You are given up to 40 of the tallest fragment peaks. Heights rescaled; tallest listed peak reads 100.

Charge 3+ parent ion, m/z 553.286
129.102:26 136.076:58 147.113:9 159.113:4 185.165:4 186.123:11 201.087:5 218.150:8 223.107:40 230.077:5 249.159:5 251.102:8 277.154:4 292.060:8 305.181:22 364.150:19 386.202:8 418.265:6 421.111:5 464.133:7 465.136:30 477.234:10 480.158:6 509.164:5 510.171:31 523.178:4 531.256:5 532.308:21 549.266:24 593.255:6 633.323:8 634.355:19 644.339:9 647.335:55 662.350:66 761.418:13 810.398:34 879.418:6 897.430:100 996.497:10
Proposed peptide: GKAEYLVSYDNLSAK (prob. 99%)
Modified residues: none
Theoretical neutral mass: 1656.8359 Da
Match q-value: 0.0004
Protein: Phycobilisome 32.1 kDa linker polypeptide, phycocyanin-associated, rod 2 (cpcC2, P73204)
Protein's organism: Synechocystis sp.
Stretches of unproven order: G1-K2, A3-E4
Assigned peaks: 147.113 (y1), 218.150 (y2), 305.181 (y3), 418.265 (y4), 532.308 (y5), 647.335 (y6), 810.398 (y7), 897.430 (y8), 996.497 (y9), 186.123 (b2), 386.202 (b4), 549.266 (b5), 662.350 (b6), 761.418 (b7), 129.102 (y1-H2O), 879.418 (y8-H2O), 531.256 (b5-H2O), 644.339 (b6-H2O), 634.355 (a6), 201.087 (int. AE), 223.107 (int. SY-CO), 230.077 (int. DN), 249.159 (int. YL-CO), 251.102 (int. SY), 277.154 (int. YL), 364.150 (int. AEY), 477.234 (int. AEYL), 136.076 (imm Y)

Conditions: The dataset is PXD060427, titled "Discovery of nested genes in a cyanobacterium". Species of origin: Synechocystis sp. PCC 6803. High-density culture, rhamnose induction 24 h, bead lysis, DDM solubilisation, anti-FLAG M2 co-IP, FLAG peptide elution; Lys-C/trypsin digestion, StageTip cleanup; EASY-nLC 1200 C18 36 min gradient, Q Exactive HF DDA top7 HCD. The sample: strain: PCC 6803 wild type; material: cells; genotype: wild type carrying rhamnose-inducible FLAG-tagged protein plasmid; medium: CD medium, high-density cultivation; time: 24 h after rhamnose induction; extract: anti-FLAG co-immunoprecipitation eluate. Digested with trypsin. Acquisition instrument: Q Exactive HF. Processing: isotope clusters collapsed and converted to charge 1; other peaks left as measured.